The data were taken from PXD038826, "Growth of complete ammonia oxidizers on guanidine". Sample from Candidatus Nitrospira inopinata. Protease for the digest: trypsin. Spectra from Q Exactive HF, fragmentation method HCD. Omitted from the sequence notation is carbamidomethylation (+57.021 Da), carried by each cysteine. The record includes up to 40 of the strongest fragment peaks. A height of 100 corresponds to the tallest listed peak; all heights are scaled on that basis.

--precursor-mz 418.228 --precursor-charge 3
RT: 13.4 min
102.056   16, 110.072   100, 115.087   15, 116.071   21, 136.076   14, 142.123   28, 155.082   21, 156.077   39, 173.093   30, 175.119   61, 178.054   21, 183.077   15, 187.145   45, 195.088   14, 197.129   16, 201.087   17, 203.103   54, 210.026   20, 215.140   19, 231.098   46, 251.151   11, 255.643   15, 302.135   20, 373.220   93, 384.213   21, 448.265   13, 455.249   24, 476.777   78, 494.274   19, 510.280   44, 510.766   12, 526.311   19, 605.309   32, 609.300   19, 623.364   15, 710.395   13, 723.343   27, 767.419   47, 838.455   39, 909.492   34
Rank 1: ITEAAGSLHPTR [near certain, 99%]
Elemental formula: C53H89N17O18; Intensity explained: 67%; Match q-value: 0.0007; From protein: Phosphodiesterase/alkaline phosphatase D (NITINOP_1902, A0A0S4KUR1)
Explained peaks:
175.119 y1
373.220 y3
510.280 y4
255.643 y4 2+
623.364 y5
710.395 y6
767.419 y7
384.213 y7 2+
838.455 y8
909.492 y9
455.249 y9 2+
215.140 b2
510.766 y10-H2O 2+
197.129 b2-H2O
187.145 a2
173.093 internal EA-CO
183.077 internal EA-H2O
201.087 internal EA
203.103 internal TE-CO
231.098 internal TE
251.151 internal LH
302.135 internal TEA
102.056 imm(E)
110.072 imm(H)